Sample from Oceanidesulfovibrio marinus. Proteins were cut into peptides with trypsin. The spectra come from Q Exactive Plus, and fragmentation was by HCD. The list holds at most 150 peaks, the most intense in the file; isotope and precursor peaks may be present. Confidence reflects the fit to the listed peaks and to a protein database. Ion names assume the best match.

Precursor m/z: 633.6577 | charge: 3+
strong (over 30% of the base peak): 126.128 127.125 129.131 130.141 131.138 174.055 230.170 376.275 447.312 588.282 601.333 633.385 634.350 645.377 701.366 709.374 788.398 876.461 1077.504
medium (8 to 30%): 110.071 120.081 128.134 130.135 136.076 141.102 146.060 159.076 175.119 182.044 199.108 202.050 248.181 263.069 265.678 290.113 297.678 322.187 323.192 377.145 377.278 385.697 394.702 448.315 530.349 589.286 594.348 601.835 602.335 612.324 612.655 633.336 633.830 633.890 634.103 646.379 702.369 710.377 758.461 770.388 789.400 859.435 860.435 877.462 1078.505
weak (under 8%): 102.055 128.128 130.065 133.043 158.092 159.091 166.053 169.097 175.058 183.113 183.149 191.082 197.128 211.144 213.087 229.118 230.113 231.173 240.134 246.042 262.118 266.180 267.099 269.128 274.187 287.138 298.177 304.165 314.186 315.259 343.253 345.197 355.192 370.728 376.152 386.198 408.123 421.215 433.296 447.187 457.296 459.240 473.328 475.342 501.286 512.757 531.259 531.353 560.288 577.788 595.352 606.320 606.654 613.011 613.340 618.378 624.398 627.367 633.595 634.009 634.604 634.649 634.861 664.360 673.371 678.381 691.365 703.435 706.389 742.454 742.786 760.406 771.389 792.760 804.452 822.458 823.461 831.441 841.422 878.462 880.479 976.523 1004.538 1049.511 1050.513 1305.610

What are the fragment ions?
y1 (376.28), y2 (447.31), b3 (588.28), intact tag (230.17), y4-CH4SO (645.38), b4 (701.37), y4 (709.37), reporter ion (127.13), reporter ion (129.13), b5 (788.40), reporter ion (126.13), reporter ion (131.14), reporter ion (130.14), b7 (1077.50), reporter ion (128.13), reporter ion (130.14), y3-CH4SO (530.35), y3 (594.35), b6 (859.44), b5-H2O (770.39), y2 13C (448.32), y1 13C (377.28), precursor-CH4SO^3 (612.32), b7 13C (1078.51), b5 13C (789.40), y4-CH4SO^2 (323.19), precursor-CH4SO^3 13C (612.66), b4 13C (702.37), y3-CH4SO^2 (265.68), y4 13C (710.38), y3^2 (297.68), b3 13C (589.29), int(SAW[+31.9898]) (377.15), y5-CH4SO (758.46), b6 13C (860.44), y4-CH4SO 13C (646.38), Imm-E (102.06), y5 (822.46), b2 (459.24), y3 13C (595.35), a7 (1049.51), a4 (673.37), b5-H2O 13C (771.39), int(W[+31.9898]LD) (447.19), b6-H2O (841.42), y4^2 (355.19), y3-CH4SO 13C (531.35), b1 (345.20), Imm-W (159.09), a7 13C (1050.51), a6 (831.44), y4-H2O (691.37), a3 (560.29), int(LDM[+15.9949]) (376.15), reporter ion (128.13), y6-CH4SO (976.52), a5 (760.41), y3-CH4SO^2 13C (266.18), y5-H2O (804.45), y3^2 13C (298.18), y5 13C (823.46), b9 (1305.61), intact tag 13C (231.17)

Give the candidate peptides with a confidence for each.
[+229.1629]-DNELSAW[+31.9898]LDM[+15.9949]AK[+229.1629] (good)

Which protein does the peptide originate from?
Diguanylate phosphodiesterase (DQK91_01710, A0A6P1ZLJ6), residues 392 to 403.

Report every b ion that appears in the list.
b1, b2, b3, b4, b5, b6, b7 and b9.